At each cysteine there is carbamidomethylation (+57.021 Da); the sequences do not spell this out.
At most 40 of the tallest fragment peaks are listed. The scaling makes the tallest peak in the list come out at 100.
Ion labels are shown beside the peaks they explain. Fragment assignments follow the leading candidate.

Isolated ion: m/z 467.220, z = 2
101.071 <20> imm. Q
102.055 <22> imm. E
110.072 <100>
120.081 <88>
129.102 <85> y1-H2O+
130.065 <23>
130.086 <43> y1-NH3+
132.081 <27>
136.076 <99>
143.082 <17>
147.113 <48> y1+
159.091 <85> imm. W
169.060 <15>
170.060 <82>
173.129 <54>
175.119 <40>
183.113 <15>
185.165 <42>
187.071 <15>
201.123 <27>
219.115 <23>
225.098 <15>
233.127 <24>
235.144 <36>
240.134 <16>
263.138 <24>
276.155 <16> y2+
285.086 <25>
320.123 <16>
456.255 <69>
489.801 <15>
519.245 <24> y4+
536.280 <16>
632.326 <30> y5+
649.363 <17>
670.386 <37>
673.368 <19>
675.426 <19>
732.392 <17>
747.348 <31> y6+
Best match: WDLDQEK (confidence 0.99)
Modified residues: none
Chemical formula: C41H60N10O15
Calculated monoisotopic mass: 932.4240 Da
Bond coverage: 5 of 6
Organism: Homo sapiens
Measured neutral mass: 932.425 Da
Order taken from the database: D4-Q5

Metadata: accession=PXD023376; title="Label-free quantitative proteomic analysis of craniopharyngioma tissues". Source organism: Homo sapiens. Cleavage enzyme: trypsin. MS instrument: Q Exactive Plus | fragmentation: HCD.